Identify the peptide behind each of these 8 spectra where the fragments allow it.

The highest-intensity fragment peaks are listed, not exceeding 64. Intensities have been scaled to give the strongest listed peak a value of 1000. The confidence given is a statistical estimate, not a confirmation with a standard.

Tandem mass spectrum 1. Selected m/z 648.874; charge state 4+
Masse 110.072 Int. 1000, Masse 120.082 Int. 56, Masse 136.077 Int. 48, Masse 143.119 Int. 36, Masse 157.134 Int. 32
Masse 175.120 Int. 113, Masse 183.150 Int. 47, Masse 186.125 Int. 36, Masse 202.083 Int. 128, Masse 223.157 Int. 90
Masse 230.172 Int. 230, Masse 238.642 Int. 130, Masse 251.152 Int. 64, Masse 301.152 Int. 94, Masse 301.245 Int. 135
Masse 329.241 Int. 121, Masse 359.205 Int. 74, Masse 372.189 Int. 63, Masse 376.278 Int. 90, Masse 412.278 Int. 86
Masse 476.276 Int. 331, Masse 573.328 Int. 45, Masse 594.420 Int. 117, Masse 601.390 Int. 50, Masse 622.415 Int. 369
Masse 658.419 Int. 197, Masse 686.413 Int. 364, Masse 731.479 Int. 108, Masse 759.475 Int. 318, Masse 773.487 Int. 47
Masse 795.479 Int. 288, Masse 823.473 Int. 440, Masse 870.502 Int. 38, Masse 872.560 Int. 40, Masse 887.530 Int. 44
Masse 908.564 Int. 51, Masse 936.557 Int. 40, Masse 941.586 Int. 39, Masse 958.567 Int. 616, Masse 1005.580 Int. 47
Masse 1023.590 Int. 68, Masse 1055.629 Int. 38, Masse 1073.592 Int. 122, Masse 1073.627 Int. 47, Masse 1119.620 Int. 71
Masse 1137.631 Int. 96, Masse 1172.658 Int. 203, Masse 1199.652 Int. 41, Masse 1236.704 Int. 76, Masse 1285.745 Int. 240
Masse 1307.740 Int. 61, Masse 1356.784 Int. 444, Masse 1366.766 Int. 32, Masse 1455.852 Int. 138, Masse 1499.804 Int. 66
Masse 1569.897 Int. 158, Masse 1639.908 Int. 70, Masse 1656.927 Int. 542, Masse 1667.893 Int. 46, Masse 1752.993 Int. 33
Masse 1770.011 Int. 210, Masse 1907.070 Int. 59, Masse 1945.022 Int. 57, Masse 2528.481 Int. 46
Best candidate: [+229.1629]-VM[+15.9949]PLHISNVALVDANGK[+229.1629]PSR, probability 0.99
Calculated mass: 2591.4623 Da
Matched intensity: 88%
Backbone bonds with an ion: 17 of 19
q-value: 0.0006
Peaks accounted for: 110.072 -> H immonium, 958.567 -> y7, 1656.927 -> y14, 1356.784 -> y11, 823.473 -> b5, 622.415 -> b4-CH4SO, 686.413 -> b4, 476.276 -> b2, 759.475 -> b5-CH4SO, 795.479 -> a5, 1285.745 -> y10, 230.172 -> intact tag, 1770.011 -> y15, 1172.658 -> y9, 658.419 -> a4, 1569.897 -> y13, 1455.852 -> y12, 301.245 -> a1, 202.083 -> internal SN, 1073.592 -> y8, 329.241 -> b1, 175.120 -> y1, 1137.631 -> b8, 301.152 -> internal SNV, 223.157 -> internal LH-CO, 412.278 -> b2-CH4SO, 1236.704 -> b9, 359.205 -> y3, 1119.620 -> b8-H2O, 1639.908 -> y14-NH3, 1023.590 -> b7, 251.152 -> internal LH, 372.189 -> internal SNVA, 1307.740 -> b10, 1907.070 -> y16, 908.564 -> a6, 1073.627 -> b8-CH4SO, 773.487 -> y5, 1005.580 -> b7-H2O, 573.328 -> b3, 887.530 -> y6, 872.560 -> b6-CH4SO, 936.557 -> b6, 870.502 -> y6-NH3, 1752.993 -> y15-NH3

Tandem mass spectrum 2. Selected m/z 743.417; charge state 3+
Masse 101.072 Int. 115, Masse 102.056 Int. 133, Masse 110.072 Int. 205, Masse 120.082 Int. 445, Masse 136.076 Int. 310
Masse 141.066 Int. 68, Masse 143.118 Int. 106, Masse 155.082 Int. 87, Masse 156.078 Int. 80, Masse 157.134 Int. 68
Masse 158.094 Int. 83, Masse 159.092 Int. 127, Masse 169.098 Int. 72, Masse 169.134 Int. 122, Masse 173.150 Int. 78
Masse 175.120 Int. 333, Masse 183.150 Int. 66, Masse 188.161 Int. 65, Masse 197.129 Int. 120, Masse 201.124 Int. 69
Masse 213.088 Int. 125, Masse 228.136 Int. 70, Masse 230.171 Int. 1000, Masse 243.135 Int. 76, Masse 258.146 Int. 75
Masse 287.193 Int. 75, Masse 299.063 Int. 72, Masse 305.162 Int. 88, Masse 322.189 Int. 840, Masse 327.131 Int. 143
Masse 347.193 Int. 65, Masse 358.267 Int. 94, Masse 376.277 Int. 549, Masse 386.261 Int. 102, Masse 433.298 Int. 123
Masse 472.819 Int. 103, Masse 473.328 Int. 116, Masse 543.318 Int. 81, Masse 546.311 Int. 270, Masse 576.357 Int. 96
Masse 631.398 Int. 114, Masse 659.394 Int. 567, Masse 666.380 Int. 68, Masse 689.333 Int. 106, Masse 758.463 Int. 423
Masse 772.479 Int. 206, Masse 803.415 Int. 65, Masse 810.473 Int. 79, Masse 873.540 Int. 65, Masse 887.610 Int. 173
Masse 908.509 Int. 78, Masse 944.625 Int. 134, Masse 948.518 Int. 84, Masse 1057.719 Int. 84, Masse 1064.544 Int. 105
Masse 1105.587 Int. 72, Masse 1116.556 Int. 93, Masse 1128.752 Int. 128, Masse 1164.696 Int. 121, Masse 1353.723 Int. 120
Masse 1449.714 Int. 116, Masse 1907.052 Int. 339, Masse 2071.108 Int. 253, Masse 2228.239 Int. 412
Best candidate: [+229.1629]-GVLGYTEDK[+229.1629]VVATDFR, probability 0.90
Calculated mass: 2227.2254 Da
Matched intensity: 42%
Backbone bonds with an ion: 6 of 15
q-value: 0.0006
Peaks accounted for: 230.171 -> intact tag, 322.189 -> y2, 120.082 -> F immonium, 2228.239 -> precursor, 1907.052 -> b14, 175.120 -> y1, 136.076 -> Y immonium, 102.056 -> E immonium, 1164.696 -> y8, 1064.544 -> b8, 386.261 -> b2, 358.267 -> a2, 305.162 -> y2-NH3, 158.094 -> y1-NH3, 810.473 -> b11++, 287.193 -> b1

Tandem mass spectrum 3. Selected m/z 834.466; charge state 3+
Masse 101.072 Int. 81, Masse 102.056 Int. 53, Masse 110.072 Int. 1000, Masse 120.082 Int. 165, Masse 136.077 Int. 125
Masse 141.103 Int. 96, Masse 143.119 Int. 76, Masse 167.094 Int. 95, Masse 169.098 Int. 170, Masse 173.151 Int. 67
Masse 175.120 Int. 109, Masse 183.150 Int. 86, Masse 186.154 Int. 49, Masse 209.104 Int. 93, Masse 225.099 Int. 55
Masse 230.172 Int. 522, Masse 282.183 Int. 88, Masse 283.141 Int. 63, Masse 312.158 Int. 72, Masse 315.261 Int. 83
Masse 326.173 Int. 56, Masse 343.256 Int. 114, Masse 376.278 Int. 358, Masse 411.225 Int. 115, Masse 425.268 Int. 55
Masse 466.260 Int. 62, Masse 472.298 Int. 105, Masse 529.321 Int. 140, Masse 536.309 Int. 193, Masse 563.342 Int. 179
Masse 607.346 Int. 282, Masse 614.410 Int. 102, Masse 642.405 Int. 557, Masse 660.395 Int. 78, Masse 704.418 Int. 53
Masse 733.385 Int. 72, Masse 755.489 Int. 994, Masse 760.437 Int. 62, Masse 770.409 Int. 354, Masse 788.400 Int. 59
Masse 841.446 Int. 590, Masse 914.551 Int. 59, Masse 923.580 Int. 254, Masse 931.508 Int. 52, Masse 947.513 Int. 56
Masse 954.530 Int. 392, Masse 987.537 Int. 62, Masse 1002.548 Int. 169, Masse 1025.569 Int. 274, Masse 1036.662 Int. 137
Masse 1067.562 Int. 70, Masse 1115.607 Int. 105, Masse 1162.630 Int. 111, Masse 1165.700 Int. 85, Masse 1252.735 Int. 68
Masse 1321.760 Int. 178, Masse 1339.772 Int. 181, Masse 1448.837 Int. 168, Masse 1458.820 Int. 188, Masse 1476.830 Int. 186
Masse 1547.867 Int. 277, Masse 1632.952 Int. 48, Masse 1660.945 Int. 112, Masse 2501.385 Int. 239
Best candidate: [+229.1629]-IEGIIPALESSHAIAYAC[+57.0215]K[+229.1629], probability 0.99
Calculated mass: 2500.3765 Da
Matched intensity: 81%
Backbone bonds with an ion: 17 of 18
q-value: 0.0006
Peaks accounted for: 110.072 -> H immonium, 755.489 -> b5, 841.446 -> y5, 642.405 -> b4, 230.172 -> intact tag, 954.530 -> y6, 376.278 -> y1, 770.409 -> y4, 607.346 -> y3, 1547.867 -> b13, 1025.569 -> y7, 923.580 -> b7, 2501.385 -> precursor, 536.309 -> y2, 1458.820 -> b12-H2O, 1476.830 -> b12, 1339.772 -> b11, 1321.760 -> b11-H2O, 169.098 -> internal PA, 1448.837 -> a12, 529.321 -> b3, 1036.662 -> b8, 136.077 -> Y immonium, 411.225 -> internal PALE, 343.256 -> b1, 1660.945 -> b14, 1162.630 -> y8, 472.298 -> b2, 614.410 -> a4, 141.103 -> internal PA-CO, 209.104 -> internal HA, 282.183 -> internal IPA, 1165.700 -> b9, 315.261 -> a1, 1252.735 -> b10, 225.099 -> internal SH, 102.056 -> E immonium, 1632.952 -> a14

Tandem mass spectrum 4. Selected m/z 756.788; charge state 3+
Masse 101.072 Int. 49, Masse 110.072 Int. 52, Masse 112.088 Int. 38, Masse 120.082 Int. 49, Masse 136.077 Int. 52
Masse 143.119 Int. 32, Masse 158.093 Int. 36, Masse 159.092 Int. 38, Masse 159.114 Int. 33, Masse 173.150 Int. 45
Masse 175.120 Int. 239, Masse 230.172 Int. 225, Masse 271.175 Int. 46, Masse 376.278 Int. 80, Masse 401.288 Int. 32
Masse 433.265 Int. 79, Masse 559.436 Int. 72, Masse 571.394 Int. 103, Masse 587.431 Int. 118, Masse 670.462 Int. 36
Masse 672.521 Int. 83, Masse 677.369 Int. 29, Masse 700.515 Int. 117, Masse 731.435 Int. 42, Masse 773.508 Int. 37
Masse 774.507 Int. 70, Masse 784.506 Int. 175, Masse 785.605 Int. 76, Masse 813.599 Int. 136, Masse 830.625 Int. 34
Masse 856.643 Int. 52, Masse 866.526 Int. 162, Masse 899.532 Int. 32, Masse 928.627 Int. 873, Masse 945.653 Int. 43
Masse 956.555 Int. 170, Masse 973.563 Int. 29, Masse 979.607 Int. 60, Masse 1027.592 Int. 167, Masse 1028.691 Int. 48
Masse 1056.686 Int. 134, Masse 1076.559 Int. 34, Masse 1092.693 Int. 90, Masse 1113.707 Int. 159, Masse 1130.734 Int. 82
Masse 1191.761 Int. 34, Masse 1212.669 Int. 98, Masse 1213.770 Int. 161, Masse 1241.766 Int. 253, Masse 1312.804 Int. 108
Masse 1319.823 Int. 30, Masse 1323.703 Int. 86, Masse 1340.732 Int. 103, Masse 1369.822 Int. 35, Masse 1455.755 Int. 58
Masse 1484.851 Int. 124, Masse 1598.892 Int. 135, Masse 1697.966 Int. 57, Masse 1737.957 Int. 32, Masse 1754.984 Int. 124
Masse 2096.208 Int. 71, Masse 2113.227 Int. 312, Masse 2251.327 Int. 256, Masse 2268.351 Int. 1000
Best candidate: [+229.1629]-K[+229.1629]LLDQGQAGDNVGLLLR, probability 0.99
Calculated mass: 2267.3367 Da
Matched intensity: 74%
Backbone bonds with an ion: 15 of 16
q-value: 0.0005
Peaks accounted for: 2268.351 -> precursor, 928.627 -> b4, 1241.766 -> b7, 175.120 -> y1, 230.172 -> intact tag, 784.506 -> y7, 956.555 -> y9, 1027.592 -> y10, 1213.770 -> a7, 1113.707 -> b6, 813.599 -> b3, 1598.892 -> b11, 1056.686 -> b5, 1484.851 -> b10, 1754.984 -> b13, 587.431 -> b1, 700.515 -> b2, 1312.804 -> b8, 571.394 -> y5, 1340.732 -> y13, 1212.669 -> y12, 1323.703 -> y13-NH3, 672.521 -> a2, 785.605 -> a3, 559.436 -> a1, 1455.755 -> y14, 1697.966 -> b12, 101.072 -> Q immonium, 1028.691 -> a5, 271.175 -> y2-NH3, 112.088 -> R-NH3 immonium, 158.093 -> y1-NH3, 670.462 -> y6, 1369.822 -> b9, 401.288 -> y3, 899.532 -> y8, 1737.957 -> b13-NH3

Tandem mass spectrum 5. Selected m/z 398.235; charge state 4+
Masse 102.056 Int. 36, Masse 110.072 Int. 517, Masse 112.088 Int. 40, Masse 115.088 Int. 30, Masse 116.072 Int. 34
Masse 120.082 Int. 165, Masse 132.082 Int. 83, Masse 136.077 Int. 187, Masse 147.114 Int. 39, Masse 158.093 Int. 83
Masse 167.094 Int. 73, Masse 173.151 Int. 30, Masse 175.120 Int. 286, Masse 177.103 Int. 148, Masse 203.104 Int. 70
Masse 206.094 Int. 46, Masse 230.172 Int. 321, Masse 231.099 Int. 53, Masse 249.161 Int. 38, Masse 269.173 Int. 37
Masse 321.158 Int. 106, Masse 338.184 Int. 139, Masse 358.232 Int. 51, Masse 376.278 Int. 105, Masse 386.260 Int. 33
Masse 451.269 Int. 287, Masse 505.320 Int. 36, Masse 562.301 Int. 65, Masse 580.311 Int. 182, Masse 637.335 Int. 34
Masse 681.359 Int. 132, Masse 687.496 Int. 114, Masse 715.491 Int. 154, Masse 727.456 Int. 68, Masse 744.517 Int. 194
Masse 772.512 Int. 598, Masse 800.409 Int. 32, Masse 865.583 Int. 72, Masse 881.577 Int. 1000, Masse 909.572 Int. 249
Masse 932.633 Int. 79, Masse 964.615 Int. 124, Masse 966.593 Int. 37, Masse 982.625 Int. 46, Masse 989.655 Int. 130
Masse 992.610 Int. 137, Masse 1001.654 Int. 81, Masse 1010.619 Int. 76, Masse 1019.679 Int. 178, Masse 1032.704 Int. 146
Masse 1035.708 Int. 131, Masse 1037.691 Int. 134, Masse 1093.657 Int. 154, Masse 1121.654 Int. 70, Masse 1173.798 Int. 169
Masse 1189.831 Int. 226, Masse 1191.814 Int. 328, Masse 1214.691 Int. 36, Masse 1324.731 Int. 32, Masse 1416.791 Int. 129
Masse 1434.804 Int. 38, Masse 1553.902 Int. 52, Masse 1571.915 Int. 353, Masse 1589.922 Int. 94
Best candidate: [+229.1629]-QK[+229.1629]GHTELYR, probability 0.99
Calculated mass: 1588.9091 Da
Matched intensity: 60%
Backbone bonds with an ion: 8 of 8
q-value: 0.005
Peaks accounted for: 881.577 -> a4, 772.512 -> b3, 110.072 -> H immonium, 230.172 -> intact tag, 451.269 -> y3, 175.120 -> y1, 909.572 -> b4, 744.517 -> a3, 136.077 -> Y immonium, 580.311 -> y4, 715.491 -> b2, 338.184 -> y2, 992.610 -> b5-H2O, 681.359 -> y5, 687.496 -> a2, 321.158 -> y2-NH3, 1589.922 -> precursor, 158.093 -> y1-NH3, 1010.619 -> b5, 1121.654 -> b6-H2O, 203.104 -> internal TE-CO, 562.301 -> y4-H2O, 231.099 -> internal TE, 358.232 -> b1, 982.625 -> a5, 112.088 -> R-NH3 immonium, 102.056 -> E immonium, 1214.691 -> y8-H2O, 800.409 -> y6-H2O

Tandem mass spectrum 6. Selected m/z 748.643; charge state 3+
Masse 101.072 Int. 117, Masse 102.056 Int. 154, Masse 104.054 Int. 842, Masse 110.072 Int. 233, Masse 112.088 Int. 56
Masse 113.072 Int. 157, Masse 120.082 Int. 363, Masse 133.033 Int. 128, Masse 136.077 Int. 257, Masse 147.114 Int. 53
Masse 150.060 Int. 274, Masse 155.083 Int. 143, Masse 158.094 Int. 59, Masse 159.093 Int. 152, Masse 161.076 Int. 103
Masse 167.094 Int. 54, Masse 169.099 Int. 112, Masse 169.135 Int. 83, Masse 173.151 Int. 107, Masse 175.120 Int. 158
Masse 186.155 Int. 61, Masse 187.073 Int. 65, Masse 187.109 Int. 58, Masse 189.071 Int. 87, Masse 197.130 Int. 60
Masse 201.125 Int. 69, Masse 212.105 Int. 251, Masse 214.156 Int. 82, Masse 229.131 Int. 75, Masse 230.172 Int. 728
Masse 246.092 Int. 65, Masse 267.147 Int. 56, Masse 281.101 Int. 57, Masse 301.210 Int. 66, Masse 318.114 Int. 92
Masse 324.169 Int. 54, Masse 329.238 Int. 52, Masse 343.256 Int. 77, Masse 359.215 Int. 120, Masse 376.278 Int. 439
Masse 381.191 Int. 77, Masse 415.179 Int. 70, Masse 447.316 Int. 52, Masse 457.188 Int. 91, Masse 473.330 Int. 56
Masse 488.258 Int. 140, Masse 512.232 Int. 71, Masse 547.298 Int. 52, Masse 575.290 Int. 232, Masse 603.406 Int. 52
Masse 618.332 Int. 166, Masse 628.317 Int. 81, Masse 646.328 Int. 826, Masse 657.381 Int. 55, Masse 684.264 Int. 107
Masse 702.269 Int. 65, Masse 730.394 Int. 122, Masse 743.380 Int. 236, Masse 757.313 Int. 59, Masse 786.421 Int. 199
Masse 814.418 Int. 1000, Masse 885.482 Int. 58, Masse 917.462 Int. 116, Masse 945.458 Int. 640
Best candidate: [+229.1629]-EESAPAMPGGMGGMGGMEGMM, probability 0.90
Calculated mass: 2242.9062 Da
Matched intensity: 63%
Backbone bonds with an ion: 9 of 20
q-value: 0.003
Peaks accounted for: 814.418 -> b6, 104.054 -> M immonium, 646.328 -> b4, 230.172 -> intact tag, 945.458 -> b7, 150.060 -> y1, 212.105 -> internal PGG, 743.380 -> b5, 575.290 -> b3, 786.421 -> a6, 618.332 -> a4, 102.056 -> E immonium, 155.083 -> internal PG, 488.258 -> b2, 359.215 -> b1, 917.462 -> a7, 169.099 -> internal AP, 161.076 -> internal GM-CO, 318.114 -> internal GME, 457.188 -> internal PGGMGG, 189.071 -> internal GM, 628.317 -> b4-H2O, 187.073 -> internal EG, 246.092 -> internal GGM, 281.101 -> y2, 547.298 -> a3

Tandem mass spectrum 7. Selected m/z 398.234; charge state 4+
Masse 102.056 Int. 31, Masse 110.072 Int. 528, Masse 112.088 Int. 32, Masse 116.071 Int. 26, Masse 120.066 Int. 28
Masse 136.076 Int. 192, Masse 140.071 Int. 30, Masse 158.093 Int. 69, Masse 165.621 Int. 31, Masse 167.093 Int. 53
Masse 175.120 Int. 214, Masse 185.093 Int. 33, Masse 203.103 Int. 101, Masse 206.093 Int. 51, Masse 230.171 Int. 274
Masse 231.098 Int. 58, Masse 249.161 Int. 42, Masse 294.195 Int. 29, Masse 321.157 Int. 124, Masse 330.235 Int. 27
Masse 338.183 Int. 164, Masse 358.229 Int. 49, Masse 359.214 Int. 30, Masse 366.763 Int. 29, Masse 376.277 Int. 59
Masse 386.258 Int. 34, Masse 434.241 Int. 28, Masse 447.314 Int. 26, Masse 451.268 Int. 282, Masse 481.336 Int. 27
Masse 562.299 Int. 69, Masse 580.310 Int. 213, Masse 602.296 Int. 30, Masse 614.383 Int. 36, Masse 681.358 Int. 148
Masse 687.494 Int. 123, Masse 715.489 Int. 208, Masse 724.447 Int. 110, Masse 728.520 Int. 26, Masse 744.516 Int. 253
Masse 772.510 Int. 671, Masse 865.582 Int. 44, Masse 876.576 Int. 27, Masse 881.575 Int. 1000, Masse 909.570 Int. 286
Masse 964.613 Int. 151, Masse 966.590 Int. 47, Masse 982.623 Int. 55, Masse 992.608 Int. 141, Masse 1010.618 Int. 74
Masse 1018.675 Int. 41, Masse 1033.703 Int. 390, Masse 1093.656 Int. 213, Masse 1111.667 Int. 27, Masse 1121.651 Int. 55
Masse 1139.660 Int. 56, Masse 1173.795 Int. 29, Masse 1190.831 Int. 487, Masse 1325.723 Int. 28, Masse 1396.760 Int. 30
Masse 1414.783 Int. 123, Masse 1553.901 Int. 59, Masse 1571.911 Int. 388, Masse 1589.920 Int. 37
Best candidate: [+229.1629]-QK[+229.1629]GHTELYR, probability 0.99
Calculated mass: 1588.9091 Da
Matched intensity: 67%
Backbone bonds with an ion: 8 of 8
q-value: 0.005
Peaks accounted for: 881.575 -> a4, 772.510 -> b3, 110.072 -> H immonium, 909.570 -> b4, 451.268 -> y3, 230.171 -> intact tag, 744.516 -> a3, 175.120 -> y1, 580.310 -> y4, 715.489 -> b2, 136.076 -> Y immonium, 338.183 -> y2, 681.358 -> y5, 992.608 -> b5-H2O, 321.157 -> y2-NH3, 687.494 -> a2, 203.103 -> internal TE-CO, 1010.618 -> b5, 562.299 -> y4-H2O, 158.093 -> y1-NH3, 231.098 -> internal TE, 1139.660 -> b6, 1121.651 -> b6-H2O, 982.623 -> a5, 358.229 -> b1, 1589.920 -> precursor, 112.088 -> R-NH3 immonium, 102.056 -> E immonium, 434.241 -> y3-NH3, 1111.667 -> a6, 330.235 -> a1

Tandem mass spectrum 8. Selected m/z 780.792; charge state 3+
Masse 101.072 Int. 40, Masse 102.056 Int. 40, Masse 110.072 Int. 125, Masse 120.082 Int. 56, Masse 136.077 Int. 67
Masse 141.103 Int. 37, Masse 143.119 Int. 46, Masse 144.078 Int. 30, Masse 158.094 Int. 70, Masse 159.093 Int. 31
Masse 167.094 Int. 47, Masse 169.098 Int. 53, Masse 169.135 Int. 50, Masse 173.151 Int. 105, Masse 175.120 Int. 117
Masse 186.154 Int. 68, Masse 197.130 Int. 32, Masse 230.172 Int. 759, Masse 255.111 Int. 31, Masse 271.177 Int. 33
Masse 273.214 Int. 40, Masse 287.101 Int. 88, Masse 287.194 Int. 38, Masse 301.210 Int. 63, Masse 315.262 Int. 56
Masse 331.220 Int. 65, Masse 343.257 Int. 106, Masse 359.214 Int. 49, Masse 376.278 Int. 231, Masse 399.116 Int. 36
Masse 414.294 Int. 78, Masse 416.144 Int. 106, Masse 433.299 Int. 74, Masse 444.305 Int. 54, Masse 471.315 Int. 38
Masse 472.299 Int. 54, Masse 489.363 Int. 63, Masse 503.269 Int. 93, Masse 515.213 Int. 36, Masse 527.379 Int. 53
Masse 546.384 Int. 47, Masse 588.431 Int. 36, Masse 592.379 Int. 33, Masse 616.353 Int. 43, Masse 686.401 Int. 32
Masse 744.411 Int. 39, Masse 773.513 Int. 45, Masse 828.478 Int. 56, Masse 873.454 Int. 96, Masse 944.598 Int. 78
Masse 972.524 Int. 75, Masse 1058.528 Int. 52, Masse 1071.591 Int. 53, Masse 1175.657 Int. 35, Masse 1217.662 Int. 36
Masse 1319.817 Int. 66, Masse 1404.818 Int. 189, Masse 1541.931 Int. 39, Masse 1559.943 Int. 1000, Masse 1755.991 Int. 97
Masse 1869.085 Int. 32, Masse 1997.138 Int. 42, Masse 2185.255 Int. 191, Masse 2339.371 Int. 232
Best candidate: [+229.1629]-ELIAQK[+229.1629]QALEAQIEAAR, probability 0.45; or [+229.1629]-TLARSMVPAWLAGLREALR, probability 0.05
More than one peptide fits the precursor and some of the fragments.
Peaks accounted for (top candidate): 230.172 -> intact tag, 175.120 -> y1, 1755.991 -> y14, 158.094 -> y1-NH3, 331.220 -> a1, 444.305 -> a2, 472.299 -> b2, 1071.591 -> y10, 359.214 -> b1, 102.056 -> E immonium, 101.072 -> Q immonium, 1869.085 -> y15

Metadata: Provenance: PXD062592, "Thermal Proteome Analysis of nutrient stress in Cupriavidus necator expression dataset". Species: Cupriavidus necator H16. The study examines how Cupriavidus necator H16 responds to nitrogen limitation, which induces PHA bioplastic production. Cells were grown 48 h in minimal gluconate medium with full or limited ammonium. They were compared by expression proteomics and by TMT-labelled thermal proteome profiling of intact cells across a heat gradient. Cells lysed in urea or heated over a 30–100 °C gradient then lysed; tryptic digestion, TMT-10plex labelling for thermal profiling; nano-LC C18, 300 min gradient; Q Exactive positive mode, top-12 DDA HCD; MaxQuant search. Cleavage enzyme: trypsin. For these measurements the instrument was Q Exactive. The software merged each recognised isotope cluster into one peak at charge 1.